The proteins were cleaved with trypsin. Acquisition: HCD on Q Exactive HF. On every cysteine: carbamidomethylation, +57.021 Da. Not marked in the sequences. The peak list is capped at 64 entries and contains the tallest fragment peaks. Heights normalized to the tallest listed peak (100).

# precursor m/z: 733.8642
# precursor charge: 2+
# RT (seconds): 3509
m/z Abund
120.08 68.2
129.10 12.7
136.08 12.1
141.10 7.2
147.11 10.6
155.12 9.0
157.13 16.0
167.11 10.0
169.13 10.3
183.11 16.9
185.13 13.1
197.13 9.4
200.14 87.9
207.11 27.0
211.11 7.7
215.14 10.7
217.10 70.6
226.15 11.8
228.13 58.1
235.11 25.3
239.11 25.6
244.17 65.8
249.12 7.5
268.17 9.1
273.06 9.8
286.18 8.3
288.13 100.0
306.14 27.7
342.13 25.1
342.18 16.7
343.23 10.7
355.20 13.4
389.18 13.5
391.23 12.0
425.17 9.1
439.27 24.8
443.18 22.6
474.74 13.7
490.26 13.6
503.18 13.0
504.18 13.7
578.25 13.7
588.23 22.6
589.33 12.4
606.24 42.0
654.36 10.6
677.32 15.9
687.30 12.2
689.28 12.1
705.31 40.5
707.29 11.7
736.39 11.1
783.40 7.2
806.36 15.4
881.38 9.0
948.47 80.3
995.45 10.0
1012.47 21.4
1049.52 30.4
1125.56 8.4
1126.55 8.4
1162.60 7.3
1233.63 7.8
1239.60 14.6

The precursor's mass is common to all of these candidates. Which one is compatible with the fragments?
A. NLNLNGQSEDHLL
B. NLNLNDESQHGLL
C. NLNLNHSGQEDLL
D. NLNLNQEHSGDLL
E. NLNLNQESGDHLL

The answer is B, NLNLNDESQHGLL.

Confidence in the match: very high
Labelled peaks:
439.27,y4+
654.36,y6+ +SQ
783.40,y7+ +E
1012.47,y9+ +ND
1125.56,y10+ +L
1239.60,y11+ +N
228.13,b2+ +NL
342.18,b3+ +N
995.45,y9-NH3+
211.11,b2-NH3+
200.14,a2+